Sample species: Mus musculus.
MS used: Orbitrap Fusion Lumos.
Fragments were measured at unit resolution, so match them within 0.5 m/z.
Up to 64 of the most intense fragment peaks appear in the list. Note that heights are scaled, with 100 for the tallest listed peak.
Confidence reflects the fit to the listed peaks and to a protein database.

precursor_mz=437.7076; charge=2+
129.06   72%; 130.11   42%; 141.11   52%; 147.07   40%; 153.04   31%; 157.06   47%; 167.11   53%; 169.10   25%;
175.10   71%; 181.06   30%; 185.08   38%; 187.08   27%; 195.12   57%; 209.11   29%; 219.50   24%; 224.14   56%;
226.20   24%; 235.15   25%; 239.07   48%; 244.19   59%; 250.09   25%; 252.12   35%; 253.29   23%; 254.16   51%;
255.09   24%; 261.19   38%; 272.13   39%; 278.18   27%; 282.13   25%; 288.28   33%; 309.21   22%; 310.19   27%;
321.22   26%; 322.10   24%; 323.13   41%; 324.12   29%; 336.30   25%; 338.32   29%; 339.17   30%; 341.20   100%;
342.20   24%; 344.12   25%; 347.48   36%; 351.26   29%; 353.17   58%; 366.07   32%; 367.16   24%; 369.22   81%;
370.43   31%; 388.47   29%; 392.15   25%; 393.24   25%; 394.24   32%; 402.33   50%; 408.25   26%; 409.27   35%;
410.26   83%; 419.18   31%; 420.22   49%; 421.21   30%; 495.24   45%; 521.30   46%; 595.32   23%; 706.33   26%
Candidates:
1. APST(ph)PPPK (confidence 0.85)
2. APS(ph)TPPPK (confidence 0.10)
The peaks do not settle the modification site.
Modifications: phosphorylation on T4; Elemental formula: C36H60N9O14P; Calculated mass: 873.3997 Da; Precursor error: +1.0 ppm; Backbone bonds with an ion: 6 of 7; Protein's organism: Mus musculus; Stretches of unproven order: T4-P5
Peaks accounted for for the leading candidate: 129.06 -> y1-H2O | 141.11 -> a2 | 147.07 -> y1 | 169.10 -> b2 | 226.20 -> y2-H2O | 244.19 -> y2 | 310.19 -> y5^2+ | 339.17 -> b4-H3PO4 | 341.20 -> y3 | 402.33 -> y7^2+ | 521.30 -> y5-H3PO4 | 706.33 -> y6